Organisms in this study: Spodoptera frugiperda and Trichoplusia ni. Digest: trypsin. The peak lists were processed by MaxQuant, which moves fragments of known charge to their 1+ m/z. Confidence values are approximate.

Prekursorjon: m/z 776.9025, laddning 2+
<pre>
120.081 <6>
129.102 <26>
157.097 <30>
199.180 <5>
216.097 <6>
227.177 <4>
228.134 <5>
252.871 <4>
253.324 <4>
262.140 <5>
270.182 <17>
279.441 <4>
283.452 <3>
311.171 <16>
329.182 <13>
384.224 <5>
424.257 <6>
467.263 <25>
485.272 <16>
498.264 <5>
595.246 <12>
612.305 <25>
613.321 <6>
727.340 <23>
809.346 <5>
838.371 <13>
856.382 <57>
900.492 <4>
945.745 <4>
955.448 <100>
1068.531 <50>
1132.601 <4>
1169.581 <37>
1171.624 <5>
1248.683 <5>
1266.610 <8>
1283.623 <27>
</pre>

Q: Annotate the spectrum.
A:
262.140 → y2 +DK
498.264 → y4 +HV
612.305 → y6 +GG
727.340 → y7 +D
856.382 → y8 +E
955.448 → y9 +V
1068.531 → y10 +L
1169.581 → y11 +T
1283.623 → y12 +N
157.097 → b1 +[Carbamyl]-L
270.182 → b2 +I
384.224 → b3 +N
485.272 → b4 +T
838.371 → y8-H2O
467.263 → b4-H2O
129.102 → a1
216.097 → int. NT
228.134 → int. IN
311.171 → int. INT-H2O
329.182 → int. INT

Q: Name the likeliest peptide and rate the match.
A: [Carbamyl]-LINTLVEDGGHVDK [0.85] / something unlisted [0.15]

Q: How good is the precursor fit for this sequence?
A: Computed m/z 776.9019, giving +0.7 ppm error.

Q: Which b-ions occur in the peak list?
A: b1, b2, b3 and b4.

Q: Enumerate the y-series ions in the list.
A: y2, y4, y6, y7, y8, y9, y10, y11 and y12.